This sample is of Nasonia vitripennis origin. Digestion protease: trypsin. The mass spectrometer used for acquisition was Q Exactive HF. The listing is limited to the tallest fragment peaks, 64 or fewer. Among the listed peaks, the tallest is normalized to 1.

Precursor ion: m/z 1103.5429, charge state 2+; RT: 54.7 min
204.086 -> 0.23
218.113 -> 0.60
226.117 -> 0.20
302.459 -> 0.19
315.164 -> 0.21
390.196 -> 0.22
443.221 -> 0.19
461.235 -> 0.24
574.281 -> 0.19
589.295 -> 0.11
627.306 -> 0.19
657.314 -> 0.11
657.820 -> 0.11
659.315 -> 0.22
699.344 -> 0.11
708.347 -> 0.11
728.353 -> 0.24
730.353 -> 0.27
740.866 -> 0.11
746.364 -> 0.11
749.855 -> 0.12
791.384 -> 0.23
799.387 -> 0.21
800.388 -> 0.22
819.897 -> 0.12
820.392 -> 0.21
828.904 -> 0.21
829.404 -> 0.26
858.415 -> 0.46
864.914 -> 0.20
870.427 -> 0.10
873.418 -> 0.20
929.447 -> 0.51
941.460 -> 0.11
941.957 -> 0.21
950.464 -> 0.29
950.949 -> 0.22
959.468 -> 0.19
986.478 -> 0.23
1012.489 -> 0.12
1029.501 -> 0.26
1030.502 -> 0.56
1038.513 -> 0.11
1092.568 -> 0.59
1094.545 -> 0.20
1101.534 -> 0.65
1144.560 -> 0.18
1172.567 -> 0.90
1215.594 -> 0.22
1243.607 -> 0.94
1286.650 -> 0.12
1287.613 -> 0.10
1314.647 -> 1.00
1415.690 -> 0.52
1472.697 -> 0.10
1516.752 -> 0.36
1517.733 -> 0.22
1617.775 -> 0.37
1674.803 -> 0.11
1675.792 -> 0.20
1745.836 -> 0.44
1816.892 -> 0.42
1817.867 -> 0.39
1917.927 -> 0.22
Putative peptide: MREELAQATAAAATTTGAATAAQ
Match confidence: high
Matched intensity: 73% | Bonds covered: 17 of 22 | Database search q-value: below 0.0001 | Organism: Nasonia vitripennis | Neutral mass: 2205.071 Da | Order not fixed by the main ion series: M1-L5, A22-Q23
Peak labels: b13 1314.647, b12 1243.607, b11 1172.567, b10 1101.534, y2 218.113, b9 1030.502, b14 1415.690, b8 929.447, b7 858.415, b18 1745.836, b19 1816.892, b16 1617.775, b15 1516.752, b20-H2O 2+ 950.464, b6 730.353, y22-NH3 2+ 1029.501, b17-H2O 2+ isotope 829.404, y5 461.235, y9 791.384, b21-NH3 2+ 986.478, b16-H2O 2+ 800.388, b20-NH3 2+ 950.949, b20 1917.927, b5 659.315, y4 390.196, b17-H2O 2+ 828.904, ATAA internal 315.164, precursor-H2O 2+ 1094.545, b18 2+ 873.418, b18-NH3 2+ 864.914, y5-H2O 443.221, b20 2+ 959.468, a13 1286.650, b9-H2O 1012.489, b17 1674.803, b14 2+ 708.347, y7 589.295, b13 2+ 657.820, b14-H2O 2+ 699.344